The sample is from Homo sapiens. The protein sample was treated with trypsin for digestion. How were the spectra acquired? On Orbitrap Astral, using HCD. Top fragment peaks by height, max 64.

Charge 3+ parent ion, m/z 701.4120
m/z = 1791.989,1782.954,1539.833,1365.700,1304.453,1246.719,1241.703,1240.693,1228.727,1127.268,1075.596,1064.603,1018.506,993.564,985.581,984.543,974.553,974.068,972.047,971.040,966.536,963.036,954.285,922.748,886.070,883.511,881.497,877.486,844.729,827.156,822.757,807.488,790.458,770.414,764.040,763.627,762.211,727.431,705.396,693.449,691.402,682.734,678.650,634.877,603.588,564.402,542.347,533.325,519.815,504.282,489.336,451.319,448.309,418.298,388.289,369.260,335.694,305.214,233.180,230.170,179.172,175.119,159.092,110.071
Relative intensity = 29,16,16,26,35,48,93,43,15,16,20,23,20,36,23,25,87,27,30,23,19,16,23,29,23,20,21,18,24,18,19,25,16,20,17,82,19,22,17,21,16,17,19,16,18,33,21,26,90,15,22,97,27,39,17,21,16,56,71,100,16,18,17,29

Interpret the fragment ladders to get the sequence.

Since the precursor at m/z 701.4120 has charge 3+, its neutral mass is 2101.214 Da.

y series, read from the C-terminus, starting from water plus a proton (19.018):
y1 451.319: +432.301 = K(+304.21)
y2 564.402: +113.083 = L/I
y3 693.449: +129.047 = E
y4 807.488: +114.039 = N
y5 993.564: +186.076 = W
y6 1064.603: +71.039 = A
y8 1365.700: +301.097 = a gap that fits D + W (order open)
Final y -> MH+: 736.52 = K(+304.21) with the terminal +304.21

Result: (+304.21)-K(+304.21)<gap 301.097>AWNELK(+304.21), incomplete where a mass is shown. L = Leu or Ile.

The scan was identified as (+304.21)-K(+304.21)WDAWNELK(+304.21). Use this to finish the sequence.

301.097: WD, 301.106 by calculation
Peptide mass: 2101.214 Da (calculated).

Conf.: very strong, 99%
Marked peaks: 451.319 y1, 564.402 y2, 693.449 y3, 807.488 y4, 993.564 y5, 1064.603 y6, 1365.700 y8, 369.260 b1++, 519.815 b3++, 705.396 b6++, 790.458 y4-NH3, 159.092 imm(W), 305.214 cleaved tag